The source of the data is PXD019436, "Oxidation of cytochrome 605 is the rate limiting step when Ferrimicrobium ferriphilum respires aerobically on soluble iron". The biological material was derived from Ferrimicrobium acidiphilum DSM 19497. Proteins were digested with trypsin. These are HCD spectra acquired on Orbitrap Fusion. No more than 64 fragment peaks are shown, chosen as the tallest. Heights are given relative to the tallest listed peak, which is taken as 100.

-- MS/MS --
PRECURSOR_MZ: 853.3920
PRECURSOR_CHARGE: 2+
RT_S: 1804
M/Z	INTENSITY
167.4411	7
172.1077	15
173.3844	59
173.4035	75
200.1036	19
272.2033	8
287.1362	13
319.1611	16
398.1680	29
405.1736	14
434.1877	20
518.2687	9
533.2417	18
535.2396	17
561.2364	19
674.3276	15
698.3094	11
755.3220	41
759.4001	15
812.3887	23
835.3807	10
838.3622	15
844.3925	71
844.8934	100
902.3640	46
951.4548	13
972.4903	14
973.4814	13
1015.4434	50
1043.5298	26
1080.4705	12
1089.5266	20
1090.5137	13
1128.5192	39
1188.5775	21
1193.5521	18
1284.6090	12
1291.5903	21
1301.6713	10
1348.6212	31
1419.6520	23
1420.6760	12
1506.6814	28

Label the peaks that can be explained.
- y(3), 319.1611
- y(4), 434.1877
- y(5), 535.2396
- y(6), 698.3094
- y(7), 755.3220
- y(8), 902.3640
- y(9), 1015.4434
- y(10), 1128.5192
- y(11), 1291.5903
- y(12), 1348.6212
- y(13), 1419.6520
- y(14), 1506.6814
- b(2), 200.1036
- b(3), 287.1362
- b(9), 951.4548
- y(8)-CH4SO, 838.3622
- y(12)-CH4SO, 1284.6090
- b(5)-NH3, 398.1680
- b(6)-NH3, 561.2364
- b(7)-NH3, 674.3276
- a(2), 172.1077
- prec-H2O 2+, 844.3925
- prec-NH3 2+, 844.8934

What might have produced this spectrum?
{"QASAGYLIM[Oxidation]GYTN[Deamidated]GDK": "very strong"}

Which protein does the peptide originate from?
Glycosyltransferase RgtA/B/C/D-like domain-containing protein (FEAC_29130, A0A0D8FQC8), residues 604 to 619.

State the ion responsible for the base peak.
mz=844.8934; ion=prec-NH3 2+; description=the whole peptide after loss of ammonia